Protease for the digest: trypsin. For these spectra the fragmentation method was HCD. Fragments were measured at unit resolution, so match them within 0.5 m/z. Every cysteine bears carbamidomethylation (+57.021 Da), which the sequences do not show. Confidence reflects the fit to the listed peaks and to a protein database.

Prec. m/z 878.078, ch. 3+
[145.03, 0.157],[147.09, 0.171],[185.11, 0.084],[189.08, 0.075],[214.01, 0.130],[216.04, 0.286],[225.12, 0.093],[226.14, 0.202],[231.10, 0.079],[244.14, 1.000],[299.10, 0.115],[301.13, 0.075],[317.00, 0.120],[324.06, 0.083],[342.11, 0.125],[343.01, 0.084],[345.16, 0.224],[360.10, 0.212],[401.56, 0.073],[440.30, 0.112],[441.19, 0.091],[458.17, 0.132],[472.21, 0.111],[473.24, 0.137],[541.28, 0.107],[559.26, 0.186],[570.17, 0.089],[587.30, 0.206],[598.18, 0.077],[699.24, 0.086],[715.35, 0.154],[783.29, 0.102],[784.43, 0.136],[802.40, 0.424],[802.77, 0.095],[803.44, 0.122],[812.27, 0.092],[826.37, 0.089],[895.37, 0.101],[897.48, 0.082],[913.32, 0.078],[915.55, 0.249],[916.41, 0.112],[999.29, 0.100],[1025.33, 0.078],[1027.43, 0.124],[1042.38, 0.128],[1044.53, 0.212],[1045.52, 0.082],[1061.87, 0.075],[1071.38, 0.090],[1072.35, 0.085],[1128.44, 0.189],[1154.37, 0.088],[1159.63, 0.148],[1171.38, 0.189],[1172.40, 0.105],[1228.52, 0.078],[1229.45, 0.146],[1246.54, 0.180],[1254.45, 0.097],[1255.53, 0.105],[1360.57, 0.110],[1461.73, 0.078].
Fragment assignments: {"y2": 244.14, "y7": 802.40, "y8": 915.55, "y3": 345.16, "b3": 360.10, "y9": 1044.53, "y5": 587.30, "y2-H2O": 226.14, "b10": 1171.38, "y11": 1246.54, "y1": 147.09, "b1": 145.03, "y6": 715.35, "y10": 1159.63, "b4": 473.24, "y7-H2O": 784.43, "y4": 458.17, "b2-H2O": 214.01, "b9": 1042.38, "b3-H2O": 342.11, "y8 M+1": 916.41, "y4-H2O": 440.30, "y12": 1360.57, "b10 M+1": 1172.40, "b11-H2O": 1254.45, "b7": 826.37, "b10-NH3": 1154.37, "y9 M+1": 1045.52, "y8-H2O": 897.48, "y13": 1461.73, "y11-H2O": 1228.52, "b8": 913.32, "b9-NH3": 1025.33, "y7²⁺": 401.56}
ID: (carb)-TSQLTDHSEETNSDELSKELTPK
Conf.: fairly high, 90%
Alternative assignments: -
Chemical formula: C107H174N30O47
Monoisotopic mass: 2631.2148 Da
Share of listed intensity explained: 64%
Residues whose order the peaks leave open: S2-Q3, T5-H7